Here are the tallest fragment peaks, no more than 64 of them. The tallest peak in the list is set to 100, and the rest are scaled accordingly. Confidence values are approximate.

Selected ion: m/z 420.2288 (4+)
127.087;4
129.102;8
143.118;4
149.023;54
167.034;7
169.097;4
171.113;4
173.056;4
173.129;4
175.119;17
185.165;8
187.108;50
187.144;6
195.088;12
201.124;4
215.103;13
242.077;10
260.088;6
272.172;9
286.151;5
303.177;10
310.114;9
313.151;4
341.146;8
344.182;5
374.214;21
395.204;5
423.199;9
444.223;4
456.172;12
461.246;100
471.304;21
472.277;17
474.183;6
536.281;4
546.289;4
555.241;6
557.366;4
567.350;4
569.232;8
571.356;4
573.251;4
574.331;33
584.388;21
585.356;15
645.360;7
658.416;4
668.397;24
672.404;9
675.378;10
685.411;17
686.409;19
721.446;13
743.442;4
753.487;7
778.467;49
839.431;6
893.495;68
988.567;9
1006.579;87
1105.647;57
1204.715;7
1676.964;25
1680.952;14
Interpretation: DVN[Deamidated]GSVVIDGHIKPAR (more likely than not)
Fragment ions: y1 175.12, y4 471.30, y5 584.39, y6 721.45, y7 778.47, y8 893.50, y9 1006.58, y10 1105.65, y11 1204.72, b2 215.10, b5 474.18, b6 573.25, y9-H2O 988.57, b5-H2O 456.17, b6-H2O 555.24, a2 187.11, internal PA 169.10, internal N[Deamidated]G 173.06, internal GH 195.09, internal N[Deamidated]GS-H2O 242.08, internal N[Deamidated]GS 260.09, internal DGH 310.11, internal IDGH 423.20

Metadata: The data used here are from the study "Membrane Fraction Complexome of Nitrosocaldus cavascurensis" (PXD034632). Species: Candidatus Nitrosocaldus cavascurensis. Conditions of this sample: material: cell membrane fraction; medium: freshwater medium with 1 mM ammonium chloride and 1 mM pyruvate; setting: bioreactor batch culture at 68 °C, pH 7.0; extract: n-dodecyl-beta-D-maltoside solubilized membrane proteins, blue-native PAGE gel bands. Cleaved with trypsin. Instrument = Q Exactive HF. Processing: isotope clusters collapsed and converted to charge 1; other peaks left as measured.